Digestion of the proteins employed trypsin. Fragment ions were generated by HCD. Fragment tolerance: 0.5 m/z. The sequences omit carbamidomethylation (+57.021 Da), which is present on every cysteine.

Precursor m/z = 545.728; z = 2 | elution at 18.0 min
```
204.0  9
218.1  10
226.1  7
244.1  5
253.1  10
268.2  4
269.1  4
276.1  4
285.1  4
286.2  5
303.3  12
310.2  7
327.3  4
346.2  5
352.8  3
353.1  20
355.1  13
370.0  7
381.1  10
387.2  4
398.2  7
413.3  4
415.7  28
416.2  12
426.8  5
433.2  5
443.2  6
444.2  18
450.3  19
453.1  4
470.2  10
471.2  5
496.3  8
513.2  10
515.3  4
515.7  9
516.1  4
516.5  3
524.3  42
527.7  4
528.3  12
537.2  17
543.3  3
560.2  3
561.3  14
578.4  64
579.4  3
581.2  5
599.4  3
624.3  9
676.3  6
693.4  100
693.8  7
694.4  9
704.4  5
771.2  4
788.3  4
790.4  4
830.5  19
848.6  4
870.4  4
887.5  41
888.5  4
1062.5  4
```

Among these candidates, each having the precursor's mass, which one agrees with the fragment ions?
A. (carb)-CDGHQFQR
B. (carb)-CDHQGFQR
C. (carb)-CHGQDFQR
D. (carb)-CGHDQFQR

D, namely (carb)-CGHDQFQR. Matched b and y ion counts: 9 for A, 7 for B, 8 for C and 12 for D.

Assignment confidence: probable, 90%
Labelled peaks: b1 = 204.0 | y2-H2O = 285.1 | y2-NH3 = 286.2 | y2 = 303.3 | b3 = 398.2 | y6²⁺ = 415.7 | y3-NH3 = 433.2 | y7²⁺ = 444.2 | y3 = 450.3 | b4 = 513.2 | y4-NH3 = 561.3 | y4 = 578.4 | y4 13C = 579.4 | b5-NH3 = 624.3 | y5-NH3 = 676.3 | y5 = 693.4 | b6-NH3 = 771.2 | b6 = 788.3 | y6 = 830.5 | y7-NH3 = 870.4 | y7 = 887.5 | y7 13C = 888.5